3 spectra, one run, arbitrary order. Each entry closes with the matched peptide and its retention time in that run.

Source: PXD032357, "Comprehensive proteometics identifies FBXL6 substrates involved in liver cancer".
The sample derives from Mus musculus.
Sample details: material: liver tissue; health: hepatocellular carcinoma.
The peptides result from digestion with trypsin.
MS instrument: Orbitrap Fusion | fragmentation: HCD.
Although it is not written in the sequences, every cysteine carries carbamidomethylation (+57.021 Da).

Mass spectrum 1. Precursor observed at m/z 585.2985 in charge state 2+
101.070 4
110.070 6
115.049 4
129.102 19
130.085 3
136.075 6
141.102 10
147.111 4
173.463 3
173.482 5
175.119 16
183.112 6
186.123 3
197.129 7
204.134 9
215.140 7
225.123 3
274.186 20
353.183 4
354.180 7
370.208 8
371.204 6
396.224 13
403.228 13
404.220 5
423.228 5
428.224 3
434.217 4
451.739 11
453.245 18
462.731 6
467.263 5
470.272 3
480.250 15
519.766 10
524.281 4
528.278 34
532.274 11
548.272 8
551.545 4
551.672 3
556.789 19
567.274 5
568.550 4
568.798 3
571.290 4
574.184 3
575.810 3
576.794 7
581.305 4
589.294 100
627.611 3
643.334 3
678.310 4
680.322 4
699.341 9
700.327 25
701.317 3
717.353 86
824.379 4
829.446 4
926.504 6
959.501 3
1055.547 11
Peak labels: 175.119: y1, 274.186: y2, 403.228: y3, 532.274: y4, 589.294: y5, 717.353: y6, 959.501: y7, 480.250: y7(2+), 453.245: b3, 581.305: b4, 571.290: y5-18, 699.341: y6-18, 700.327: y6-17, 183.112: a2, 576.794: p-17(2+), 371.204: int(K[GG]Q), 428.224: int(K[GG]QG), 470.272: int(VK[GG]Q), 101.070: Imm-Q
Likeliest peptide: [Gln->pyro-Glu]-QVK[GG]QGEEVR [almost certain]
Retention time: 5.4 min

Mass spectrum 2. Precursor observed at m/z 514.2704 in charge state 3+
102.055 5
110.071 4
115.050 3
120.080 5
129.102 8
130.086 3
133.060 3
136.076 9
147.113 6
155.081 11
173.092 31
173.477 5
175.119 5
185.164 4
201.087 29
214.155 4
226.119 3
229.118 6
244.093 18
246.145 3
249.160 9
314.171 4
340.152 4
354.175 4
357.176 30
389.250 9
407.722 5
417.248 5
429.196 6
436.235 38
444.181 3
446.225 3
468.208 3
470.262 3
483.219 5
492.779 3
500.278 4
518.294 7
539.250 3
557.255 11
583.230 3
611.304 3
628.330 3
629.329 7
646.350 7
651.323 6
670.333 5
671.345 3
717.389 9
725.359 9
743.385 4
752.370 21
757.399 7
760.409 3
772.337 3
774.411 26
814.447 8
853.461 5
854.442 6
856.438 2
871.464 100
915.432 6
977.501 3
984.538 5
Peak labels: 147.113: y1, 389.250: y2, 518.294: y3, 646.350: y4, 717.389: y5, 774.411: y6, 871.464: y7, 436.235: y7(2+), 984.538: y8, 492.779: y8(2+), 201.087: b2, 314.171: b3, 429.196: b4, 557.255: b5, 129.102: y1-18, 130.086: y1-17, 500.278: y3-18, 629.329: y4-17, 854.442: y7-17, 539.250: b5-18, 173.092: a2, 155.081: int(PG), 226.119: int(PGA), 229.118: int(LD), 244.093: int(DQ), 354.175: int(PGAQ), 357.176: int(LDQ), 470.262: int(LDQL), 483.219: int(PGAQE), 725.359: int(PGAQEK[GG]), 102.055: Imm-E
Likeliest peptide: AELDQLPGAQEK[GG]K [almost certain]
Retention time: 11.5 min

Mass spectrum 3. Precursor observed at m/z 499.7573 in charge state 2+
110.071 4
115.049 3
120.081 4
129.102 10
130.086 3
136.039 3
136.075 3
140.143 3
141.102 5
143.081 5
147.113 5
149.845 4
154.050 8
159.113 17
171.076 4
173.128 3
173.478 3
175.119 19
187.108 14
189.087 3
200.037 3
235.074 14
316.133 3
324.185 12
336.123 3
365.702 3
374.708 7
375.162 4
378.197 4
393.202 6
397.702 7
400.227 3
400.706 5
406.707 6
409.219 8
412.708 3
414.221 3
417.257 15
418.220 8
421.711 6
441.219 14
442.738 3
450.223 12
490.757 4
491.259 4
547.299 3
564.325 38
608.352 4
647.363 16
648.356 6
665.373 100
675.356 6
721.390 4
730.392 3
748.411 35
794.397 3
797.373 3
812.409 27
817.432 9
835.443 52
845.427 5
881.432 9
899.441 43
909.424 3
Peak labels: 175.119: y1, 417.257: y2, 564.325: y3, 665.373: y4, 812.409: y5, 406.707: y5(2+), 899.441: y6, 450.223: y6(2+), 187.108: b2, 400.227: y2-17, 547.299: y3-17, 647.363: y4-18, 324.185: y4-18(2+), 748.411: y5-64, 794.397: y5-18, 374.708: y5-64(2+), 397.702: y5-18(2+), 835.443: y6-64, 881.432: y6-18, 441.219: y6-18(2+), 316.133: b3-18, 159.113: a2, 490.757: p-18(2+), 235.074: int(SM[Oxidation]), 336.123: int(SM[Oxidation]T), 491.259: int(TFK[GG]), 120.081: Imm-F
Likeliest peptide: VSM[Oxidation]TFK[GG]R [almost certain]
Retention time: 4.3 min